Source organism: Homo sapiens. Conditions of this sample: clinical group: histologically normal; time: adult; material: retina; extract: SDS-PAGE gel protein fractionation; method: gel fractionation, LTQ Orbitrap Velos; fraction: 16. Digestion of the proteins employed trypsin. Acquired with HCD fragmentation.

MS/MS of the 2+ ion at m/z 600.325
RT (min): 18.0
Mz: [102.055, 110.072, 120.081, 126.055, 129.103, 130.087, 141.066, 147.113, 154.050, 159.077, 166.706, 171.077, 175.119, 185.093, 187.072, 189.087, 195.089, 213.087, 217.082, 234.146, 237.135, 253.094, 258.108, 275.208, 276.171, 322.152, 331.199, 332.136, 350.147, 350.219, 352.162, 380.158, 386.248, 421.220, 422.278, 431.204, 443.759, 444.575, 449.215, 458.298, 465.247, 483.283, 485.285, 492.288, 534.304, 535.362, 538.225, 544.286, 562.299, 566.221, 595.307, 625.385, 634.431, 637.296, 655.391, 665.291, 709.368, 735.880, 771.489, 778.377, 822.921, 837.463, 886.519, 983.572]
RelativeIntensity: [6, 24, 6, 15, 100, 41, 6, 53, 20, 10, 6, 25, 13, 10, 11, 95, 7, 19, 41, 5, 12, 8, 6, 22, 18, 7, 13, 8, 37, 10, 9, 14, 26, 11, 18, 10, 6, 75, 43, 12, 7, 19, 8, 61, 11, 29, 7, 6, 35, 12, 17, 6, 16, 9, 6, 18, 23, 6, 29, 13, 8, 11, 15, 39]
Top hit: SEPN(deam)HVIFKK
Confidence in the match: high, 99%
Residues whose order the peaks leave open: S1-E2
Fragment annotation: 102.06 immonium E; 110.07 immonium H; 120.08 immonium F; 129.10 y1-H2O; 130.09 y1-NH3; 147.11 y1; 185.09 internal-PN(deam)-CO; 189.09 a2; 213.09 internal-PN(deam); 217.08 b2; 237.14 internal-HV; 253.09 internal-N(deam)H; 275.21 y2; 276.17 internal-FK; 350.15 internal-PN(deam)H; 350.22 internal-HVI; 352.16 internal-N(deam)HV; 386.25 y6^2+; 422.28 y3; 443.76 y7^2+; 449.22 internal-PN(deam)HV; 465.25 internal-N(deam)HVI; 492.29 y8^2+; 535.36 y4; 538.23 a5; 562.30 internal-PN(deam)HVI; 566.22 b5; 634.43 y5; 637.30 a6; 665.29 b6; 709.37 internal-PN(deam)HVIF; 771.49 y6; 778.38 b7; 886.52 y7; 983.57 y8